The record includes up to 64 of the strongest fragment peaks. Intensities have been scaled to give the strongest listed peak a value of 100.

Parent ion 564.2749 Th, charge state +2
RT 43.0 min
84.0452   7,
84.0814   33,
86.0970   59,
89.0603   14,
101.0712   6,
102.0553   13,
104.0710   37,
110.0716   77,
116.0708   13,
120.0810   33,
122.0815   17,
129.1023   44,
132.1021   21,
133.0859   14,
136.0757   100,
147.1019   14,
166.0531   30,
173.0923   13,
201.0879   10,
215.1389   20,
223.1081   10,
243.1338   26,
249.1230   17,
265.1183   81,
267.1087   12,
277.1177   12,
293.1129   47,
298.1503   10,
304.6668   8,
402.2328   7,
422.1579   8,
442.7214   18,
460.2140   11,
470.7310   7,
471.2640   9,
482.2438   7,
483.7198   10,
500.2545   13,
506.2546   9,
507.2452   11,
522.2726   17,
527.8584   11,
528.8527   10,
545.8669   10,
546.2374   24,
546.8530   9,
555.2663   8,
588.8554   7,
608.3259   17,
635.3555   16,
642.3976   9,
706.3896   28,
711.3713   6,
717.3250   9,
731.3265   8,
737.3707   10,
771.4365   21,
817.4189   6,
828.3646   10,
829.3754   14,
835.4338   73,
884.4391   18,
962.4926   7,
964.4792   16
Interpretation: YEEAIRTVM(+15.99)
Match probability: 99%
Next best: -
Modified residues: oxidation on M9
Molecular formula: C48H78N12O17S
Explained intensity: 43%
Cleavages seen: 7 of 8
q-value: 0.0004
Protein match: Pre-mRNA-splicing factor SYF1 (XAB2, Q9HCS7)
Protein positions: 279-287
Organism: Homo sapiens
Neutral mass: 1126.535 Da
Order not fixed by the main ion series: R6-T7
Peaks accounted for: 84.0452 -> imm E-H2O, 86.0970 -> imm L/I, 102.0553 -> imm E, 136.0757 -> imm Y, 166.0531 -> y1, 265.1183 -> y2, 293.1129 -> b2, 422.1579 -> b3, 522.2726 -> y4, 555.2663 -> prec-H2O++, 635.3555 -> y5, 642.3976 -> y6-CH4SO, 706.3896 -> y6, 771.4365 -> y7-CH4SO, 817.4189 -> y7-H2O, 835.4338 -> y7, 962.4926 -> b8, 964.4792 -> y8

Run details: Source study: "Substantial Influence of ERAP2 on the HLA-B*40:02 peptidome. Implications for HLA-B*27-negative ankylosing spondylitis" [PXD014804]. Material from Homo sapiens was analysed. The sample: strain: HMy2.C1R transfected with HLA-B*40:02; material: B lymphoblastoid cells; extract: HLA class I-bound peptides (W6/32 immunoaffinity, acid elution). Prep note: protease digestion skipped. Run on Q Exactive, fragmented with HCD.